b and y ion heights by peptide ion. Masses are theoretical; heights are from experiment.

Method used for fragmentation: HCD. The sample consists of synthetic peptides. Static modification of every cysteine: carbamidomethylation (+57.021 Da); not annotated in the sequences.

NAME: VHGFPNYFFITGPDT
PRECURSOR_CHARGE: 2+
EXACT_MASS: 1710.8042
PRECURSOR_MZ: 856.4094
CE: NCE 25
120.066 = 1 (y1)
235.092 = 4 (y2)
237.135 = 8 (b2)
294.156 = 6 (b3)
332.145 = 100 (y3)
389.167 = 93 (y4)
408.195 = 1 (b7^2+)
441.224 = 18 (b4)
481.730 = 5 (b8^2+)
490.214 = 97 (y5)
538.277 = 1 (b5)
555.264 = 9 (b9^2+)
603.298 = 24 (y6)
611.806 = 3 (b10^2+)
652.320 = 4 (b6)
662.330 = 5 (b11^2+)
690.840 = 2 (b12^2+)
739.367 = 1 (b13^2+)
750.367 = 12 (y7)
796.880 = 3 (b14^2+)
815.383 = 16 (b7)
897.435 = 5 (y8)
962.452 = 22 (b8)
1060.499 = 1 (y9)
1109.520 = 28 (b9)
1222.604 = 56 (b10)
1271.594 = 4 (y11)
1323.652 = 29 (b11)
1380.674 = 24 (b12)
1475.684 = 1 (y13)

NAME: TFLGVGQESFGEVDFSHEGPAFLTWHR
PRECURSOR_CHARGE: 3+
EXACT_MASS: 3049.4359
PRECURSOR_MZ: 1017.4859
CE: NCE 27
175.119 = 8 (y1)
249.123 = 41 (b2)
312.178 = 6 (y2)
362.207 = 7 (b3)
419.229 = 20 (b4)
518.297 = 7 (b5)
719.355 = 6 (y12^2+)
792.889 = 10 (y13^2+)
850.402 = 6 (y14^2+)
992.969 = 31 (y17^2+)
1066.503 = 17 (y18^2+)
1066.520 = 17 (b10)
1084.569 = 13 (y9)
1110.019 = 34 (y19^2+)
1174.540 = 38 (y20^2+)
1238.569 = 16 (y21^2+)
1267.080 = 100 (y22^2+)
1316.614 = 21 (y23^2+)
1345.125 = 43 (y24^2+)
1401.667 = 16 (y25^2+)

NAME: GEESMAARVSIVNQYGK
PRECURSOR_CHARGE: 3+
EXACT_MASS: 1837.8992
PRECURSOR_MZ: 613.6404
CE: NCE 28
147.113 = 6 (y1)
187.071 = 56 (b2)
204.134 = 10 (y2)
316.114 = 8 (b3)
367.198 = 12 (y3)
403.146 = 4 (b4)
416.685 = 2 (b8^2+)
495.256 = 3 (y4)
509.735 = 1 (b10^2+)
582.330 = 7 (y10^2+)
609.299 = 23 (y5)
617.849 = 27 (y11^2+)
653.367 = 57 (y12^2+)
708.367 = 22 (y6)
718.888 = 44 (y13^2+)
762.404 = 85 (y14^2+)
821.452 = 9 (y7)
826.925 = 100 (y15^2+)
832.362 = 4 (b8)
908.484 = 8 (y8)
1007.552 = 2 (y9)
1018.462 = 1 (b10)
1131.546 = 3 (b11)

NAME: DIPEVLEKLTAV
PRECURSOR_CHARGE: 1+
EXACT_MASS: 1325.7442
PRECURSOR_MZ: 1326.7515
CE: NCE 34
189.123 = 1 (y2)
229.118 = 4 (b2)
290.171 = 2 (y3)
326.171 = 100 (b3)
403.255 = 1 (y4)
455.214 = 31 (b4)
531.350 = 35 (y5)
554.282 = 69 (b5)
660.393 = 13 (y6)
667.366 = 31 (b6)
773.477 = 10 (y7)
796.409 = 26 (b7)
872.545 = 3 (y8)
924.504 = 10 (b8)
1037.588 = 61 (b9)
1098.641 = 10 (y10)
1138.635 = 19 (b10)
1209.672 = 8 (b11)
1211.725 = 2 (y11)

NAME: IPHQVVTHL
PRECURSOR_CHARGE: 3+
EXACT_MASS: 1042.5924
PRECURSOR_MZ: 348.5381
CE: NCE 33
132.102 = 6 (y1)
269.161 = 100 (y2)
348.203 = 7 (b3)
370.208 = 55 (y3)
417.235 = 61 (y7^2+)
456.756 = 1 (b8^2+)
465.761 = 10 (y8^2+)
469.277 = 24 (y4)
476.262 = 4 (b4)
568.345 = 21 (y5)
696.404 = 20 (y6)
833.463 = 9 (y7)

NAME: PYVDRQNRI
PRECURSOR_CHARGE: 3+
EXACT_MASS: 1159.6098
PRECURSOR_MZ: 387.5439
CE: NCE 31
132.102 = 3 (y1)
261.123 = 4 (b2)
288.203 = 1 (y2)
343.706 = 24 (y5^2+)
401.220 = 5 (y6^2+)
402.246 = 2 (y3)
450.754 = 42 (y7^2+)
515.265 = 2 (b8^2+)
530.305 = 7 (y4)
532.286 = 100 (y8^2+)
631.320 = 1 (b5)

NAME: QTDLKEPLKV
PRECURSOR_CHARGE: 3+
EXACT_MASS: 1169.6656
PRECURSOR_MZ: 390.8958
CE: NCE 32
118.086 = 36 (y1)
228.663 = 28 (y4^2+)
230.114 = 4 (b2)
246.181 = 100 (y2)
345.140 = 8 (b3)
359.265 = 18 (y3)
413.773 = 9 (y7^2+)
456.318 = 67 (y4)
527.301 = 6 (b9^2+)
585.361 = 12 (y5)
713.456 = 11 (y6)